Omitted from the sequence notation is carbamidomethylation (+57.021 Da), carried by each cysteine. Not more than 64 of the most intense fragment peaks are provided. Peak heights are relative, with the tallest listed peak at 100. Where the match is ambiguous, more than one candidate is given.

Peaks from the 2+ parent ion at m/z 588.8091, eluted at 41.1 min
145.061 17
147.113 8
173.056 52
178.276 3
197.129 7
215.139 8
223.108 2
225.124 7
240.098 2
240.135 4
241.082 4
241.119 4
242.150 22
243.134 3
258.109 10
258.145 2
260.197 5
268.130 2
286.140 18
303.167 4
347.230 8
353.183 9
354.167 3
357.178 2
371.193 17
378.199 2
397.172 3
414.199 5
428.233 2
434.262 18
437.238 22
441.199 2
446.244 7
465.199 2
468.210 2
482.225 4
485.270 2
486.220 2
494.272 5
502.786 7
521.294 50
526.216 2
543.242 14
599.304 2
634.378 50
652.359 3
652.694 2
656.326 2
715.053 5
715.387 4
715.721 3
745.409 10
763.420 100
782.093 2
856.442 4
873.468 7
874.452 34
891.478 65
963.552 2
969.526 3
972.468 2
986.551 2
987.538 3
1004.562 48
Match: [Carbamyl]-ELQELSSSIK
Match probability: 0.90
Error: +0.2 ppm
Matched intensity: 89%
Cleavages seen: 9 of 9
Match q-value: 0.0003
Protein's organism: Homo sapiens
Measured neutral mass: 1175.604 Da
Peaks accounted for: {"y_7+": 763.42, "y_8+": 891.48, "b_1+": 173.06, "y_5+": 521.29, "y_6+": 634.38, "y_9+": 1004.56, "y_8-NH3+": 874.45, "y_8-H2O++": 437.24, "int(LQ)": 242.15, "y_4+": 434.26, "b_2+": 286.14, "a_1+": 145.06, "int(LQE)": 371.19, "b_4+": 543.24, "int(QE)": 258.11, "y_7-H2O+": 745.41, "int(LQE-H2O)": 353.18, "y_3+": 347.23, "y_1+": 147.11, "int(EL-CO)": 215.14, "int(EL-H2O)": 225.12, "y_8-H2O+": 873.47, "y_9++": 502.79, "y_8++": 446.24, "b_3+": 414.20, "y_9-NH3++": 494.27, "y_2+": 260.20, "y_9-NH3+": 987.54, "int(EL)": 243.13, "b_3-NH3+": 397.17, "b_2-H2O+": 268.13, "b_5+": 656.33, "b_4-NH3+": 526.22, "a_2+": 258.15, "y_9-H2O+": 986.55, "int(QE-H2O)": 240.10}

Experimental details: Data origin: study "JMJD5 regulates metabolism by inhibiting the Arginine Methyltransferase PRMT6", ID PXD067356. The study's record names Homo sapiens and Mus musculus. Sample conditions: genotype: JMJD5 wild type. Protein digestion was performed with trypsin. Fragmentation was carried out by HCD, with Orbitrap Fusion Lumos as the instrument.